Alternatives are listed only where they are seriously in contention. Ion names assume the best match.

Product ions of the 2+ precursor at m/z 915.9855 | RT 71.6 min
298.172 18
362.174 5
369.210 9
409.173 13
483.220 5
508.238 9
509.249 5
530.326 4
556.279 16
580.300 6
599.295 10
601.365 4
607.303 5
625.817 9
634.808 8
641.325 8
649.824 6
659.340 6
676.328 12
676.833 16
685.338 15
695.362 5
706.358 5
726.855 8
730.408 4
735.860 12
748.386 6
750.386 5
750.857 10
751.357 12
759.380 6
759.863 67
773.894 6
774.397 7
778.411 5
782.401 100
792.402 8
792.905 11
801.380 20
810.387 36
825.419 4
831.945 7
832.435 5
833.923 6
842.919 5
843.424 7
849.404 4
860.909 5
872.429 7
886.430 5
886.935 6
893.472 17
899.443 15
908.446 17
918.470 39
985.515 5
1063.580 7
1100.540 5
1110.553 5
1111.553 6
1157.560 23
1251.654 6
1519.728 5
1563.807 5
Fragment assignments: y4 530.326 | y5 +A 601.365 | y6 +E 730.408 | y7 +Y 893.472 | y9 +GI 1063.580 | y11 +ST 1251.654 | y15 1563.807 | y15++ 782.401 | y16++ +V 831.945 | b7 580.300 | b10 +STG 825.419 | y15-NH3++ 773.894 | b9-H2O 750.386 | y15-NH3++ 13C 774.397
Possible sequences:
1) [Delta:H(2)C(2)]-AAVPSGASTGIYEALELR (85%)
Modifications: an acetaldehyde adduct on the N-terminus
Calculated mass: 1829.9523 Da
Mass error: +2.2 ppm
Backbone bonds with an ion: 9 of 17
Order not shown by the fragments: A1-A2, P4-A7, S8-T9, L15-R18

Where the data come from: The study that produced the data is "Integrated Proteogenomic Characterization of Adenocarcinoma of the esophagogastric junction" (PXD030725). Organism: Homo sapiens. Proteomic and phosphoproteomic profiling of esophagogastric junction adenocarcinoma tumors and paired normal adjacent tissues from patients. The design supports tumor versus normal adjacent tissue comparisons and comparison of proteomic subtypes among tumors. Conditions of this sample: material: esophagogastric junction tissue. Digestion was done with trypsin. MS/MS acquired on autoflex.